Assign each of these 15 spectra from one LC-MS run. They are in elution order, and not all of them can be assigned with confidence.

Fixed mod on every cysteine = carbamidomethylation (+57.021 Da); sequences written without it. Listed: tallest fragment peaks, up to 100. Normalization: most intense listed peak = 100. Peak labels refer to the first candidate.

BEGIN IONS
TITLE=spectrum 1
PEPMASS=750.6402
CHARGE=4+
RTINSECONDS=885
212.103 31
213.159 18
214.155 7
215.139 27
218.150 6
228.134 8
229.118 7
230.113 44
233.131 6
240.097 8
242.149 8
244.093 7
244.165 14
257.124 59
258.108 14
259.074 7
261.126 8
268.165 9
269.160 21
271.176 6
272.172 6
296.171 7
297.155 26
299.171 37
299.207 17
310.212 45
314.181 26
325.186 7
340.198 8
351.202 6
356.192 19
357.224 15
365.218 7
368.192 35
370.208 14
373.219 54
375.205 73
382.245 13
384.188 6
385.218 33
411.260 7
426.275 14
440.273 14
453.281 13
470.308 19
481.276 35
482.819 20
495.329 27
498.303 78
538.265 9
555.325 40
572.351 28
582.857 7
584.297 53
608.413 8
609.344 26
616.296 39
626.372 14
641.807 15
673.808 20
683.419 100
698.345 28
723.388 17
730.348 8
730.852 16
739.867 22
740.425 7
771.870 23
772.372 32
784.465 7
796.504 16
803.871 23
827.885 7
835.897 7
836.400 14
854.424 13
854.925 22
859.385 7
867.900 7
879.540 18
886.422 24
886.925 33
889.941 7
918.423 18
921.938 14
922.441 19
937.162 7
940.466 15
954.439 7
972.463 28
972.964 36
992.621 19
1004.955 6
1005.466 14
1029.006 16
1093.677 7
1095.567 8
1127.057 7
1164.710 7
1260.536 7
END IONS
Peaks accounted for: 683.419 -> b7 | 498.303 -> b5 | 257.124 -> internal ANA | 373.219 -> y3 | 584.297 -> y10-CH4SO^2 | 310.212 -> internal PVI | 555.325 -> b6 | 616.296 -> y10^2 | 299.171 -> internal NAL | 368.192 -> b4-NH3 | 481.276 -> b5-NH3 | 886.925 -> y15-CH4SO^2 M+1 | 385.218 -> b4 | 772.372 -> y13-CH4SO^2 M+1 | 297.155 -> b3-NH3 | 609.344 -> y5-NH3 | 314.181 -> b3 | 886.422 -> y15-CH4SO^2 | 771.870 -> y13-CH4SO^2 | 803.871 -> y13^2 | 269.160 -> b6-H2O^2 | 673.808 -> y11^2 | 992.621 -> b10 | 356.192 -> y3-NH3 | 470.308 -> a5 | 879.540 -> b9 | 918.423 -> y15^2 | 299.207 -> internal LGK | 723.388 -> y6-NH3 | 357.224 -> a4 | 641.807 -> y11-CH4SO^2 | 626.372 -> y5 | 370.208 -> internal ANAL | 836.400 -> y14-CH4SO^2 M+1 | 440.273 -> b9^2 | 382.245 -> internal GKPV | 242.149 -> internal ALG | 730.348 -> y12^2 | 582.857 -> b12^2 | 835.897 -> y14-CH4SO^2 | 1164.710 -> b12 | 411.260 -> internal PVIT | 859.385 -> y14-NH3^2 | 296.171 -> b3-H2O | 867.900 -> y14^2 | 1093.677 -> b11
Suggested sequence: KANALGKPVITATQM(ox)LDSM(ox)QENPRPTR [secure]
PTMs: oxidation on M15 and oxidation on M19

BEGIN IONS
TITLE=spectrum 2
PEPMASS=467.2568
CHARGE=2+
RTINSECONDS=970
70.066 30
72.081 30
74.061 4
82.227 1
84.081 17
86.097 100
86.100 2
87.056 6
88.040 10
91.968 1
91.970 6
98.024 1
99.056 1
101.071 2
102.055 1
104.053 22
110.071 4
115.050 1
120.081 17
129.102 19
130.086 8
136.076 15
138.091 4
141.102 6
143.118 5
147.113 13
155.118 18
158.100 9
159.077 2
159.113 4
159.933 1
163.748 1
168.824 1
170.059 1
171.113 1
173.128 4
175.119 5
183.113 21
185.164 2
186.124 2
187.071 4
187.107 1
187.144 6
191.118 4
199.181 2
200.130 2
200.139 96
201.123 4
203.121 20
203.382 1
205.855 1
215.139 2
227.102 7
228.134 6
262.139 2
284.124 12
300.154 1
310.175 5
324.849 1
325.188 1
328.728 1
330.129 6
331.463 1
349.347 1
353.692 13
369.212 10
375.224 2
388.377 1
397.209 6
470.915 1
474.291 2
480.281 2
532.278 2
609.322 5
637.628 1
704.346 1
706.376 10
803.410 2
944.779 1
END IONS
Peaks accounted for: 86.097 -> imm(L/I) | 200.139 -> a2 | 70.066 -> imm(P) | 72.081 -> imm(V) | 129.102 -> y1-H2O | 84.081 -> imm(K-NH3) | 136.076 -> imm(Y) | 353.692 -> y6^2 | 147.113 -> y1 | 706.376 -> y6 | 130.086 -> y1-NH3 | 227.102 -> internal PE | 228.134 -> b2 | 87.056 -> a1 | 609.322 -> y5 | 201.123 -> y2-NH3 | 480.281 -> y4 | 325.188 -> b3 | 102.055 -> imm(E)
Suggested sequence: NLPEVYAK [outside chance]

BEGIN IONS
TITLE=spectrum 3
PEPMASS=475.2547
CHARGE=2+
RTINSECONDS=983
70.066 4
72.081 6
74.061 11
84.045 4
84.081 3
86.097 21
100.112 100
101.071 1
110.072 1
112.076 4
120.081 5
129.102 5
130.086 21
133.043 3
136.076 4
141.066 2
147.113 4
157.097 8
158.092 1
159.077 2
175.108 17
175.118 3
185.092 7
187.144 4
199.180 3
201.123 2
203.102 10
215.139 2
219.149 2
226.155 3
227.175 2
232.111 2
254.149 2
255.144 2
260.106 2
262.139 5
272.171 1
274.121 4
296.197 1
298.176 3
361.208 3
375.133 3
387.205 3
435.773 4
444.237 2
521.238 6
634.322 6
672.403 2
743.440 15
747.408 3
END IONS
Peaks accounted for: -
Suggested sequence: no reliable match

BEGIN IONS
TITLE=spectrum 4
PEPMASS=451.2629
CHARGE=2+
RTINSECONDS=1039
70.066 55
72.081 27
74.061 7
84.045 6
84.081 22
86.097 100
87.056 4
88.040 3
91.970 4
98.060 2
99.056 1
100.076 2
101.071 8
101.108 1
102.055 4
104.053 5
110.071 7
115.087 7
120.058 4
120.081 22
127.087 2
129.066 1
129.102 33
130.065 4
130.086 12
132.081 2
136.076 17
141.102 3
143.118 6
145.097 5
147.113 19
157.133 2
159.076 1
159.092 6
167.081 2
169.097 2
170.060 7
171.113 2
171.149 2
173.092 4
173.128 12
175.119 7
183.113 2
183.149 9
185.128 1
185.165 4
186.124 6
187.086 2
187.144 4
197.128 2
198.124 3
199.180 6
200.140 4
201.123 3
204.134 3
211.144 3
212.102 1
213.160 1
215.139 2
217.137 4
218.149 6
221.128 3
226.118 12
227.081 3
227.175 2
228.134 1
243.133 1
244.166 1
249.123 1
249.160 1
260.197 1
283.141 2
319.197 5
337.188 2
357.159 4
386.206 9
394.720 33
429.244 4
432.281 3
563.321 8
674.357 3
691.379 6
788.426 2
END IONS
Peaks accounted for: 86.097 -> imm(L/I) | 70.066 -> imm(P) | 394.720 -> y7^2 | 129.102 -> y1-H2O | 84.081 -> imm(K-NH3) | 147.113 -> y1 | 226.118 -> internal PQ | 130.086 -> y1-NH3 | 386.206 -> y7-NH3^2 | 183.149 -> a2 | 563.321 -> y5 | 101.071 -> imm(Q) | 74.061 -> imm(T) | 84.045 -> imm(Q-NH3) | 218.149 -> y2 | 691.379 -> y6 | 319.197 -> y3 | 104.053 -> imm(M) | 145.097 -> internal TA-CO | 200.140 -> y2-H2O | 357.159 -> internal PQM | 173.092 -> internal TA | 187.144 -> internal LT-CO | 211.144 -> b2 | 198.124 -> internal PQ-CO | 432.281 -> y4 | 674.357 -> y6-NH3 | 201.123 -> y2-NH3 | 215.139 -> internal LT | 337.188 -> y6-H2O^2 | 788.426 -> y7 | 197.128 -> internal LT-H2O | 101.108 -> imm(K)
Suggested sequence: LPQMLTAK [secure]
PTMs: none

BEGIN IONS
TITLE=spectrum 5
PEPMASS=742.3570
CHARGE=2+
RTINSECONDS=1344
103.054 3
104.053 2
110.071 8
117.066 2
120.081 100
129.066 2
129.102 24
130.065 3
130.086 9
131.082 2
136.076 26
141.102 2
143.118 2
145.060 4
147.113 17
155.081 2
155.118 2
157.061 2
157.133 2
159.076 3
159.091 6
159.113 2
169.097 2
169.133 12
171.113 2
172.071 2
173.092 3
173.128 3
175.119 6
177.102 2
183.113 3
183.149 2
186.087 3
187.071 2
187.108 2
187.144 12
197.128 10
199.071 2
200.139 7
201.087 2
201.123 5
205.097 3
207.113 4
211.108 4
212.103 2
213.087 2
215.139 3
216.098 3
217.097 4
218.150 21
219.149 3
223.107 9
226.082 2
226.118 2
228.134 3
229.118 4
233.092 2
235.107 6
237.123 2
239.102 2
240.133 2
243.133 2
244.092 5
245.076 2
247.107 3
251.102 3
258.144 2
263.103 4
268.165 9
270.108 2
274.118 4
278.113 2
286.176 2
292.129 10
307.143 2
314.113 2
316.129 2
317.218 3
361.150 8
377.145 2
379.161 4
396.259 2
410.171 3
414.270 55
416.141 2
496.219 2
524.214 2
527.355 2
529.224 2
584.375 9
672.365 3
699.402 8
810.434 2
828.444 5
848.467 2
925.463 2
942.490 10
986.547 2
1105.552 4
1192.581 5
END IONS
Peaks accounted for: -
Suggested sequence: unknown

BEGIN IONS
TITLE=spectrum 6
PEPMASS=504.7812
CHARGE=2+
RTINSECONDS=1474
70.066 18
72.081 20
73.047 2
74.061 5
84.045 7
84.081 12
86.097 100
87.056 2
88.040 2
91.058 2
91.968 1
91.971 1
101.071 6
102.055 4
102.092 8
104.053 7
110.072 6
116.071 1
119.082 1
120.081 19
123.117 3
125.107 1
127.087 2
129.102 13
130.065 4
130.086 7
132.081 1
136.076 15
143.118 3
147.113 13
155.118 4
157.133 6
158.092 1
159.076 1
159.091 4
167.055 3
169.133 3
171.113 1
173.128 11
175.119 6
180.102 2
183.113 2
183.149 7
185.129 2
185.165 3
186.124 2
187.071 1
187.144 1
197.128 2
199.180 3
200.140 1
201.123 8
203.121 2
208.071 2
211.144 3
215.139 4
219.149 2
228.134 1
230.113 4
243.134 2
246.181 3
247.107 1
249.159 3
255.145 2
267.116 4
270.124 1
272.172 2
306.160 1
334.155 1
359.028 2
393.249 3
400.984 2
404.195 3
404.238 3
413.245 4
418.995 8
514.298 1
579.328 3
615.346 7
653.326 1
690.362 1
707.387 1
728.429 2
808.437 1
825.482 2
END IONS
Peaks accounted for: -
Suggested sequence: not identified

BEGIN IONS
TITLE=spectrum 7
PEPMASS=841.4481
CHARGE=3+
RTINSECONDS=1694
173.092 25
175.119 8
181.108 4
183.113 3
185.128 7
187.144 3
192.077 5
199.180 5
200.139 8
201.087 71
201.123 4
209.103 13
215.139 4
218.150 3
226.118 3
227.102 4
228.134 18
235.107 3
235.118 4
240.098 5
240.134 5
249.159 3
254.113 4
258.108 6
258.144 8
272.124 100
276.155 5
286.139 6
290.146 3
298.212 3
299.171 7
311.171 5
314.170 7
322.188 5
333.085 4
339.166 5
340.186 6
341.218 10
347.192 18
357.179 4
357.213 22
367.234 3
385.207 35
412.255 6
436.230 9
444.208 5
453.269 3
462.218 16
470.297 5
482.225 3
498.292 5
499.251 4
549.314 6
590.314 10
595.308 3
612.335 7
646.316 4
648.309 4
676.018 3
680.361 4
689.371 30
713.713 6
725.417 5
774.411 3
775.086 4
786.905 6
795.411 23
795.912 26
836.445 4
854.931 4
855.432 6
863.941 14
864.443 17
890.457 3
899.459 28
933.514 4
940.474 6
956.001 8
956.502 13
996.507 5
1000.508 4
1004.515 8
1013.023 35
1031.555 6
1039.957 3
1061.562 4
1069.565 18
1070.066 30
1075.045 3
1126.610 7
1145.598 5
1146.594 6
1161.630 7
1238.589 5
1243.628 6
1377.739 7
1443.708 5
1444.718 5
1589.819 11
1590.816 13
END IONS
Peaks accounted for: 272.124 -> b3 | 201.087 -> b2 | 1013.023 -> y17^2 | 385.207 -> b4 | 1070.066 -> y18^2 M+1 | 173.092 -> a2 | 357.213 -> a4 | 1069.565 -> y18^2 | 347.192 -> y3 | 956.502 -> y16^2 M+1 | 341.218 -> internal LIN | 956.001 -> y16^2 | 258.144 -> y2-H2O | 1004.515 -> y17-NH3^2 | 314.170 -> internal EAL | 1161.630 -> y20^2 | 612.335 -> b6 | 412.255 -> internal ALIN | 276.155 -> y2 | 498.292 -> b5 | 470.297 -> a5 | 254.113 -> b3-H2O | 298.212 -> internal ALI | 595.308 -> b6-NH3
Suggested sequence: AEALINVAHPDFREELIKEAEK [uncertain]; or AEAIINVAHPDFREELIKEAEK [uncertain]
The sequence fits with Ile and with Leu.

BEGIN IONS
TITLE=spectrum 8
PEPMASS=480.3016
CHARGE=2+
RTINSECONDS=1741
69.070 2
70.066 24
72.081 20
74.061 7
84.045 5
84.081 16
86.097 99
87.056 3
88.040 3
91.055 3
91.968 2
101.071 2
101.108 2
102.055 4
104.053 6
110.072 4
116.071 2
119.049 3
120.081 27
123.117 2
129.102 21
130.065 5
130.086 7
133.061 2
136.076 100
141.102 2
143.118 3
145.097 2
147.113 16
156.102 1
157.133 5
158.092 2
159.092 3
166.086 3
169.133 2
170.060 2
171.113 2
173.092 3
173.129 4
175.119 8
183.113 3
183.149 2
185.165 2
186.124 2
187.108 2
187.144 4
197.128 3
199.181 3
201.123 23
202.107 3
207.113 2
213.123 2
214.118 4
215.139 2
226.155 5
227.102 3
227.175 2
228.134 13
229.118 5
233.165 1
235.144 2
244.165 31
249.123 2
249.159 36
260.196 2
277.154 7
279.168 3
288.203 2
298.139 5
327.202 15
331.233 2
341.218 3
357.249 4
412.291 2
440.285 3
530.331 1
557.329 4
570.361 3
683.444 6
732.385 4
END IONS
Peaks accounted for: 136.076 -> imm(Y) | 86.097 -> imm(L/I) | 249.159 -> internal LY-CO | 244.165 -> y2 | 70.066 -> imm(P) | 129.102 -> y1-H2O | 72.081 -> imm(V) | 147.113 -> y1 | 84.081 -> imm(K-NH3) | 327.202 -> b3 | 228.134 -> b2 | 277.154 -> internal LY | 130.086 -> y1-NH3 | 226.155 -> y2-H2O | 84.045 -> imm(Q-NH3) | 357.249 -> y3 | 440.285 -> b4 | 341.218 -> internal QVL | 101.071 -> imm(Q) | 412.291 -> a4 | 101.108 -> imm(K)
Suggested sequence: VQVLYIPK [favoured]

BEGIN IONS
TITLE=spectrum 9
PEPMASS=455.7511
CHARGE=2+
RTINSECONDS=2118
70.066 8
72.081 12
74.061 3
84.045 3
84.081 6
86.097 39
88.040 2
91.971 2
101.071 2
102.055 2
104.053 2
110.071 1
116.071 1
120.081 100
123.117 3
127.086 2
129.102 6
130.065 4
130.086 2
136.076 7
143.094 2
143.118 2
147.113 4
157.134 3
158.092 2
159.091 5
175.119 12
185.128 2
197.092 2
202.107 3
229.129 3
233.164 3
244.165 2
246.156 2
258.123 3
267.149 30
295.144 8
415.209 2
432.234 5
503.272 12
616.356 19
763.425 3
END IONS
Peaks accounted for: 120.081 -> imm(F) | 86.097 -> imm(L/I) | 267.149 -> a2 | 616.356 -> y5 | 175.119 -> y1 | 503.272 -> y4 | 295.144 -> b2 | 159.091 -> imm(W) | 432.234 -> y3 | 229.129 -> y2-NH3 | 258.123 -> internal AW | 157.134 -> internal LA-CO | 763.425 -> y6 | 415.209 -> y3-NH3 | 246.156 -> y2 | 158.092 -> y1-NH3 | 185.128 -> internal LA
Suggested sequence: FFLAWAR [secure]
PTMs: none

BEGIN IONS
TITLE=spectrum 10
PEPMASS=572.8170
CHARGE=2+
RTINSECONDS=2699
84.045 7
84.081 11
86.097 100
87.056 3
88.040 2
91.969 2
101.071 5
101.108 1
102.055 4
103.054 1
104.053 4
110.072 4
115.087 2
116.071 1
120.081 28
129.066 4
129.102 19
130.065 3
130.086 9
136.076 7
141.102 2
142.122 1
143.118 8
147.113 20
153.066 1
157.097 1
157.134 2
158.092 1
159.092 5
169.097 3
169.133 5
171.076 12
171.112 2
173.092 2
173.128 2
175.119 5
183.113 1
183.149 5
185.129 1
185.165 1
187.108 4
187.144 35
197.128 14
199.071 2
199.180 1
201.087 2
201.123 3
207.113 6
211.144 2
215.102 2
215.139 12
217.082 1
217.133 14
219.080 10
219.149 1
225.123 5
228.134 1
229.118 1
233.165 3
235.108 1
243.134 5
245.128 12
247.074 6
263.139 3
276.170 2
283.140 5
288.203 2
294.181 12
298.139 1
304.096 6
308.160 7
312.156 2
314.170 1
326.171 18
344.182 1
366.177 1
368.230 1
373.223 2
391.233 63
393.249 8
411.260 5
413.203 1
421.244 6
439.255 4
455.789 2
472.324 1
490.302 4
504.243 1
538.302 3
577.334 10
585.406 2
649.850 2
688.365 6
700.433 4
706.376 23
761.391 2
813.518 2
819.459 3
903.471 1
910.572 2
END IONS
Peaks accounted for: -
Suggested sequence: unassigned

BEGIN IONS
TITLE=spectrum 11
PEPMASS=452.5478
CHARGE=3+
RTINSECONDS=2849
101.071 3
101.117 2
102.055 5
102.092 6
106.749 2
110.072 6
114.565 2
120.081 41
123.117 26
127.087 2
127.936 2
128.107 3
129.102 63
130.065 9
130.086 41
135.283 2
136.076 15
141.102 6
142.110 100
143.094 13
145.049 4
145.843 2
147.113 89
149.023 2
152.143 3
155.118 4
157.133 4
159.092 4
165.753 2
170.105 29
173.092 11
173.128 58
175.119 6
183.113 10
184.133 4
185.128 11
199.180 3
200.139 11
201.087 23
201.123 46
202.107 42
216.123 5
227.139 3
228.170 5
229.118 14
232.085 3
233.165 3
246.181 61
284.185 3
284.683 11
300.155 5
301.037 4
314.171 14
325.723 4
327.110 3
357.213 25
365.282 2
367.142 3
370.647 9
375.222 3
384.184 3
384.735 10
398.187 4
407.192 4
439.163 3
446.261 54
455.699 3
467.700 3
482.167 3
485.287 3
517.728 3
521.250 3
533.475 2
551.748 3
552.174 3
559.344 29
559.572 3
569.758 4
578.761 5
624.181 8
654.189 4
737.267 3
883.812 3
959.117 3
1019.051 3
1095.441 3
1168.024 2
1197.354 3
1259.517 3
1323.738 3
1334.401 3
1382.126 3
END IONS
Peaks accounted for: -
Suggested sequence: no confident match

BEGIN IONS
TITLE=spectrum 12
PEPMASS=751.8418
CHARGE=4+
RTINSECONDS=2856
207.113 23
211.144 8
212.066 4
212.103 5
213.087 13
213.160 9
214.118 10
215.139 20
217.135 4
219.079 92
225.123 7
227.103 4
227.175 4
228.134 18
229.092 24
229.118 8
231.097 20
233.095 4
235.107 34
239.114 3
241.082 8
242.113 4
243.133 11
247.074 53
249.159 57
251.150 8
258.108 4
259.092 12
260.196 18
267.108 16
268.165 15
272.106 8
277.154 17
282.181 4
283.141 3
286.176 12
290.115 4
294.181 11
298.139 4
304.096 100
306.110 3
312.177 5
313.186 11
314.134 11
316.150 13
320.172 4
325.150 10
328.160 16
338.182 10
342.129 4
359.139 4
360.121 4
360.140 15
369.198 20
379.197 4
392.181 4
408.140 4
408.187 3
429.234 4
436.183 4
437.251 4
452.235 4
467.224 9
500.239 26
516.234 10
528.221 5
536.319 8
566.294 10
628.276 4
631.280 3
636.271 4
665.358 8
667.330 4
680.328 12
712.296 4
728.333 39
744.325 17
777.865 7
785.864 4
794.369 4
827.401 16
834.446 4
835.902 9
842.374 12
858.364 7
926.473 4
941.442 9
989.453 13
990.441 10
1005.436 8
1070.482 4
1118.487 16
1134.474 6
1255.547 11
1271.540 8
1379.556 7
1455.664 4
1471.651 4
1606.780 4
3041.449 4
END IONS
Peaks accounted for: 304.096 -> b3 | 219.079 -> a2 | 247.074 -> b2 | 728.333 -> y6 | 500.239 -> y4 | 369.198 -> y3 | 328.160 -> internal NNV | 1118.487 -> y9 | 827.401 -> y14^2 | 360.140 -> internal TEE | 268.165 -> internal VVS-H2O | 286.176 -> internal VVS | 842.374 -> y7 | 313.186 -> internal NVV | 1255.547 -> y10 | 338.182 -> internal SLH | 467.224 -> internal SLHE | 777.865 -> y13^2 | 528.221 -> internal HEFN | 312.177 -> y2 | 242.113 -> y4-NH3^2 | 342.129 -> internal TEE-H2O | 437.251 -> internal VSLH | 1455.664 -> y12 | 628.276 -> y10^2 | 320.172 -> internal SLH-H2O | 631.280 -> y5 | 306.110 -> internal GM(ox)T
Suggested sequence: DMGM(ox)TTEELNNVVVSLHEFNPMMGHR [secure]
PTMs: oxidation on M4

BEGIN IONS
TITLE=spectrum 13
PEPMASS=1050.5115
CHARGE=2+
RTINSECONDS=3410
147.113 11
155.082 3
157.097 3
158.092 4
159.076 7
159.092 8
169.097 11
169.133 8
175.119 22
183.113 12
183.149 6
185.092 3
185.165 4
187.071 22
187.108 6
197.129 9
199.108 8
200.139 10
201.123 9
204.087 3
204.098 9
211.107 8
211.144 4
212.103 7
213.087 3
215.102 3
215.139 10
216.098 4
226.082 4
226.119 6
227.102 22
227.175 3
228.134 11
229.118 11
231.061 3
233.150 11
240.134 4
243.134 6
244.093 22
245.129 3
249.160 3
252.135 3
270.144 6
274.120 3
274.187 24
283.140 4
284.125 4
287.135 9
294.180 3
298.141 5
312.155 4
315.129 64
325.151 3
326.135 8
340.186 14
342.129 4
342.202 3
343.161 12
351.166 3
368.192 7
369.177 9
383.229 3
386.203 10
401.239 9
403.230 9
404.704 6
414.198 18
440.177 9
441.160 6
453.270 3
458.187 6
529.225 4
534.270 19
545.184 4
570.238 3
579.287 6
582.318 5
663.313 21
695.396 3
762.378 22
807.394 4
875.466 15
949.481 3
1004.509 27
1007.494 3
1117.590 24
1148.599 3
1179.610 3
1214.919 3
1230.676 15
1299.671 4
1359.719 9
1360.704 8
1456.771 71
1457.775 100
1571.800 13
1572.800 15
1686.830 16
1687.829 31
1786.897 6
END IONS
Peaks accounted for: 1457.775 -> y12 M+1 | 1456.771 -> y12 | 315.129 -> b3 | 1687.829 -> y14 M+1 | 1004.509 -> y8 | 1117.590 -> y9 | 175.119 -> y1 | 187.071 -> b2 | 414.198 -> b4 | 1686.830 -> y14 | 1230.676 -> y10 | 1572.800 -> y13 M+1 | 340.186 -> internal PEL | 1571.800 -> y13 | 343.161 -> internal DQV | 386.203 -> a4 | 287.135 -> a3 | 1359.719 -> y11 | 159.076 -> a2 | 458.187 -> internal DQVD | 158.092 -> y1-NH3 | 529.225 -> b5 | 342.129 -> internal DPE | 453.270 -> internal PELI | 342.202 -> internal LID
Suggested sequence: ADQVDDPELIDLVEMEIR [secure]
PTMs: none

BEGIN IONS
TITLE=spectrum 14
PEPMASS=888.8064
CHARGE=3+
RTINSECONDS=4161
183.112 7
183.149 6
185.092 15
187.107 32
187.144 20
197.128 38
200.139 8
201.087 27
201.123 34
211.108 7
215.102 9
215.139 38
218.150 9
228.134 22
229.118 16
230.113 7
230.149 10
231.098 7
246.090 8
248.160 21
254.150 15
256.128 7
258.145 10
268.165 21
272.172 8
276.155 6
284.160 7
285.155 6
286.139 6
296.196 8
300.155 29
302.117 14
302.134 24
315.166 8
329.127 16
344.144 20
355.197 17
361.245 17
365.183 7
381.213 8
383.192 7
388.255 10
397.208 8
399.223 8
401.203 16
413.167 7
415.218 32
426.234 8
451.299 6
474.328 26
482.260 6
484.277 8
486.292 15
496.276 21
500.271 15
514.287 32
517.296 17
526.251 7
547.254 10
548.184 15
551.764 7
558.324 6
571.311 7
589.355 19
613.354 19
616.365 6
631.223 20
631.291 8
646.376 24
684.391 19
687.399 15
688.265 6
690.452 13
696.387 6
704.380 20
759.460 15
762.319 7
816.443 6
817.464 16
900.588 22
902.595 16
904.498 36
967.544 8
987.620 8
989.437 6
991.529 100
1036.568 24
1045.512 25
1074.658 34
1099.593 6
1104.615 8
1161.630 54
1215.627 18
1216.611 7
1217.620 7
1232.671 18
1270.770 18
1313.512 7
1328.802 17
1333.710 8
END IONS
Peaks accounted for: -
Suggested sequence: no peptide assigned

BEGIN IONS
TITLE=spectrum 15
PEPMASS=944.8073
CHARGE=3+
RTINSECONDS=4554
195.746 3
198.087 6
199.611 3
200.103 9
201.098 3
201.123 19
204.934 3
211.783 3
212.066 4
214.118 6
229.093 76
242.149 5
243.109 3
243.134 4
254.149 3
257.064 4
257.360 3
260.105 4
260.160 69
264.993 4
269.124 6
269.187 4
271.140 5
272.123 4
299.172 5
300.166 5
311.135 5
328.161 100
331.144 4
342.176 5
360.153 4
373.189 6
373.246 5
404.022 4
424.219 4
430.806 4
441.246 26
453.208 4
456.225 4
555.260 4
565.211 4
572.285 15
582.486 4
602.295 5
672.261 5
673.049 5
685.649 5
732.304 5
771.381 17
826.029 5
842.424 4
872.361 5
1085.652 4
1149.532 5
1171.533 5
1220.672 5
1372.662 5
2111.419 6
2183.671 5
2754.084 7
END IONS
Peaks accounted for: -
Suggested sequence: no peptide assigned

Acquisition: Proteins were cut into peptides with trypsin. The mass spectrometer used was Q Exactive, with HCD as the fragmentation method.